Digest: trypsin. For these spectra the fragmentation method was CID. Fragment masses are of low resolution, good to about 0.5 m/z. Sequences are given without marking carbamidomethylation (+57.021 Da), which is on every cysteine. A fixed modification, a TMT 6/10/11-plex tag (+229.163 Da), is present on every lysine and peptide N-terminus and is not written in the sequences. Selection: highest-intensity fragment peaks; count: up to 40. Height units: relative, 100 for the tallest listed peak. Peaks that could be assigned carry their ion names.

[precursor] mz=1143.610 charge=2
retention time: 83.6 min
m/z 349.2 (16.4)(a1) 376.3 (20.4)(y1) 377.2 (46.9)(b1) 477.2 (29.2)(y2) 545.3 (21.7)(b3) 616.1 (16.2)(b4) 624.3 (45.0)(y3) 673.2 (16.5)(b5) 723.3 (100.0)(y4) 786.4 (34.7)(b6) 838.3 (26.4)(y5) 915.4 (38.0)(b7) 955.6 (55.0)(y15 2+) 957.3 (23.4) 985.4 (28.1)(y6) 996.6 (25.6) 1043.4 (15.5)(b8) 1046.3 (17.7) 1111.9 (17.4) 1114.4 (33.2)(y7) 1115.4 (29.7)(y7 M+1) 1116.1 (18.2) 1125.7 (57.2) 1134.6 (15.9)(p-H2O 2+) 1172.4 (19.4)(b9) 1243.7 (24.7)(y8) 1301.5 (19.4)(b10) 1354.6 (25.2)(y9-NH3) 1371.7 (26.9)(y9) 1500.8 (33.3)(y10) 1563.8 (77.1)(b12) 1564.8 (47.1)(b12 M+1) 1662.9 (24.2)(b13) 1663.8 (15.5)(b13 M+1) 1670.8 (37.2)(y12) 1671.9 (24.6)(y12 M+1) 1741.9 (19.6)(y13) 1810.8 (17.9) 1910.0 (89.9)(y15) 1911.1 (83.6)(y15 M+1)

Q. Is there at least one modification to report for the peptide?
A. Modifications to report: none.

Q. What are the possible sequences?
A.
1. FPAAGLEQEEFDVFTK | confident

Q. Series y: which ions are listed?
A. y1, y2, y3, y4, y5, y6, y7, y8, y9, y10, y12, y13 and y15.

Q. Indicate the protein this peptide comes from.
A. BMP-2-inducible protein kinase (BMP2K, Q9NSY1), residues 885 to 900.

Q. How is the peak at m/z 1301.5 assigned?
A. You are looking at b10 at m/z 1301.5, which corresponds to the first 10 residues (FPAAGLEQEE), charge 1+.